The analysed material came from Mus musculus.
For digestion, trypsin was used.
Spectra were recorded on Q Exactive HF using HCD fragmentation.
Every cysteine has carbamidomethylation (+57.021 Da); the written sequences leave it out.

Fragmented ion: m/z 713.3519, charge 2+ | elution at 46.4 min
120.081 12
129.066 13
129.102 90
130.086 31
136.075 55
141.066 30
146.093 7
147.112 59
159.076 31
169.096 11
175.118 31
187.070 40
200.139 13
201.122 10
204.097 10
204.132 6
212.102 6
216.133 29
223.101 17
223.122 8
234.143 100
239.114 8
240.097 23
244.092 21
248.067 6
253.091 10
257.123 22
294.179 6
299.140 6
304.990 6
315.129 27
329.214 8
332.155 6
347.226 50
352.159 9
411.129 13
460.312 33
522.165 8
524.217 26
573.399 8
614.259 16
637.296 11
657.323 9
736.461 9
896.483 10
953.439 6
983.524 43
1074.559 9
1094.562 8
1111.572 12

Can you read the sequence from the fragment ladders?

The precursor has m/z 713.3519 and charge 2+, which gives a neutral mass of 1424.689 Da.

Reading from the C-terminal end, the y series starts at water plus a proton (19.018):
y1 147.112: +128.094 = K
y2 234.143: +87.031 = S
y3 347.226: +113.083 = L/I
y4 460.312: +113.086 = L/I
y5 573.399: +113.087 = L/I
y6 736.461: +163.062 = Y
y7 896.483: +160.022 = C(+57.02)
y8 983.524: +87.041 = S
y9 1111.572: +128.048 = Q
From the last y ion to the intact peptide (MH+): 314.12 = possibly Q + W (order not shown)

b series, reading in from the N-terminus, initial value a proton (1.007):
b(n) 187.070: +186.063 = possibly W, or A + D, or E + G (order not shown)
b(n) 315.129: +128.059 = Q

These steps get as far as {186.063}QQSCYLLLSK, leaving the gaps open. Mass does not tell L from I, so L stands for either.

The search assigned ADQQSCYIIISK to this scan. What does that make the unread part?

186.063 Da is AD, whose residues add up to 186.064.
The peptide's calculated mass is 1424.697 Da.

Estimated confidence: 99%
Matched peaks:
m/z 147.112: y1
m/z 234.143: y2
m/z 347.226: y3
m/z 460.312: y4
m/z 573.399: y5
m/z 736.461: y6
m/z 896.483: y7
m/z 983.524: y8
m/z 1111.572: y9
m/z 187.070: b2
m/z 315.129: b3
m/z 129.102: y1-H2O
m/z 130.086: y1-NH3
m/z 216.133: y2-H2O
m/z 329.214: y3-H2O
m/z 1094.562: y9-NH3
m/z 159.076: a2
m/z 201.122: int. IS
m/z 244.092: int. DQ
m/z 248.067: int. SC
m/z 257.123: int. QQ
m/z 411.129: int. SCY
m/z 524.217: int. SCYI
m/z 136.075: imm Y